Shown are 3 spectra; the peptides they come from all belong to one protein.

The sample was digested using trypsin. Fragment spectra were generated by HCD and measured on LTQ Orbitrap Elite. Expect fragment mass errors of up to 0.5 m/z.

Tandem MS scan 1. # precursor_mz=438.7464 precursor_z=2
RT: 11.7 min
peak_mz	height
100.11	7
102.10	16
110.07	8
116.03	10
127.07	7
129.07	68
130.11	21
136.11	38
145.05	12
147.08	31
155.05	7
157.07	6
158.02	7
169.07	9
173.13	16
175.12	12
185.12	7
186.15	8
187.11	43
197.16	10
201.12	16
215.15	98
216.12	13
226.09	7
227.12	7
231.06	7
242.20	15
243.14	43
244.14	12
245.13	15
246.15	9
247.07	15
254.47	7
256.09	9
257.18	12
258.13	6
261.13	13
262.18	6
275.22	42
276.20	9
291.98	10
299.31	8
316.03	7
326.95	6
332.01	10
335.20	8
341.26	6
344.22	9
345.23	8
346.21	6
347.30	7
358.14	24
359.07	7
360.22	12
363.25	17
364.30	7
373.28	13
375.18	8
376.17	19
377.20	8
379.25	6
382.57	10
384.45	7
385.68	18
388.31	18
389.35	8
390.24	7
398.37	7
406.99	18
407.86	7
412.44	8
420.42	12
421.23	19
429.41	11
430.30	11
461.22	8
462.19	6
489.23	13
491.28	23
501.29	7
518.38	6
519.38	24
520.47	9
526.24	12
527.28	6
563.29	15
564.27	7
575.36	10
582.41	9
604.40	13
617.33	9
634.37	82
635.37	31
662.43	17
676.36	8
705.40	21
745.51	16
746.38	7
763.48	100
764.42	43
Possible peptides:
* IEDMIKK: 99%
Annotated peaks:
763.48,y6
215.15,a2
634.37,y5
129.07,y1-18
243.14,b2
764.42,y6 M+1
275.22,y2
635.37,y5 M+1
147.08,y1
519.38,y4
358.14,b3
388.31,y3
489.23,b4
257.18,y2-18
617.33,y5-17
520.47,y4 M+1
461.22,a4
501.29,y4-18
359.07,b3 M+1

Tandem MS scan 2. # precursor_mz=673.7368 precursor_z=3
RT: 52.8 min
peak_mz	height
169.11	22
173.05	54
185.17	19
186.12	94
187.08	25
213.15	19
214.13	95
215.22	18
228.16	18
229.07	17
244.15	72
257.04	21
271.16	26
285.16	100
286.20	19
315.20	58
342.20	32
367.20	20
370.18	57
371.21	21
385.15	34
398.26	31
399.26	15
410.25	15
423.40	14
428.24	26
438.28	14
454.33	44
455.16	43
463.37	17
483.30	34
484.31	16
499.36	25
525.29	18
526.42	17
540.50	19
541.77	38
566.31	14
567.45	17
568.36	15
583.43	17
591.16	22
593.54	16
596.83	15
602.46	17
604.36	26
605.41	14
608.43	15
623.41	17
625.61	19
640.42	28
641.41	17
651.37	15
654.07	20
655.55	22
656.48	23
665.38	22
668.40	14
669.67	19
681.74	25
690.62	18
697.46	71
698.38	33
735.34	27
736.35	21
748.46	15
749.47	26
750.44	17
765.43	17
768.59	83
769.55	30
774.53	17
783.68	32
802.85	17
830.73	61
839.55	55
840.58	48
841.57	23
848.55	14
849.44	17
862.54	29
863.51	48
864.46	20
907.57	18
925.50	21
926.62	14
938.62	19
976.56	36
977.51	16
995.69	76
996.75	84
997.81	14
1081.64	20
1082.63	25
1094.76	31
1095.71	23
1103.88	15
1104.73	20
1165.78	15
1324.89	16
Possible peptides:
* NVAIGAGIGTAVGVAAGVLLAPK: 99%
Annotated peaks:
285.16,b3
214.13,b2
186.12,a2
768.59,y8
995.69,y11
244.15,y2
697.46,y7
315.20,y3
839.55,y9
454.33,b11-18^2+
541.77,b13^2+
698.38,y7 M+1
398.26,b4
1094.76,y12
769.55,y8 M+1
640.42,y6
271.16,y5^2+
428.24,y4
1095.71,y12 M+1
925.50,b11
1081.64,b13
938.62,y10
690.62,b17^2+
463.37,b11^2+
623.41,y6-17
583.43,b7 or y13^2+
410.25,y4-18
1165.78,y13
438.28,b5-17
566.31,b7-17
926.62,b11 M+1

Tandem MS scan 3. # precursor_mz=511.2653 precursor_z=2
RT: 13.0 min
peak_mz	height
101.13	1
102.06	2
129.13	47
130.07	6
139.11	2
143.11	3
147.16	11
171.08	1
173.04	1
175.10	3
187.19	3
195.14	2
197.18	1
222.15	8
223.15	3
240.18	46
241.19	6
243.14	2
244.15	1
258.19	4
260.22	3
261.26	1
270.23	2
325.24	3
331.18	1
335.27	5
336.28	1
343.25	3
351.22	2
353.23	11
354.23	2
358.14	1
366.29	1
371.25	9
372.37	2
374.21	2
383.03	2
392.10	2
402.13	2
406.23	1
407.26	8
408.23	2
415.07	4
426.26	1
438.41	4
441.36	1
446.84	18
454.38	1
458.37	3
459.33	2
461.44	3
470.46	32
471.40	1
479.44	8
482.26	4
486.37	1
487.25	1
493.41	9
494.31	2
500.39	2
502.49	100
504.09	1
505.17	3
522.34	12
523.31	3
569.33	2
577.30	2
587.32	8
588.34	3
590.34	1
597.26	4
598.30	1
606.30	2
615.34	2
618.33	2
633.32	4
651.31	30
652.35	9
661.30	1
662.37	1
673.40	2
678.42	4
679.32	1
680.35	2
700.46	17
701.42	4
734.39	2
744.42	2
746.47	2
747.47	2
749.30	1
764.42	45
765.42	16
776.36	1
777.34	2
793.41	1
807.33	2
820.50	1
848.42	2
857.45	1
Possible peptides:
* EKIEDM[Oxidation]IK: 99%
Annotated peaks:
502.49,precursor-18^2+
129.13,y1-18
240.18,b2-18
764.42,y6
651.31,y5
446.84,y7^2+
765.42,y6 M+1
522.34,y4
353.23,b3-18
147.16,y1
371.25,b3
652.35,y5 M+1
587.32,a5
407.26,y3
633.32,y5-18
482.26,b4-18
258.19,b2
597.26,b5-18
343.25,a3
505.17,y4-17
260.22,y2
523.31,y4 M+1
734.39,a6
372.37,b3 M+1
408.23,y3 M+1
102.06,a1
744.42,b6-18

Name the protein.
General stress protein (Ccel_1336, B8I192, Ruminiclostridium cellulolyticum).

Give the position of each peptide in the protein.
NVAIGAGIGTAVGVAAGVLLAPK (22-44), EKIEDMIK (73-80), IEDMIKK (75-81).

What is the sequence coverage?
32 of 105 residues (30%).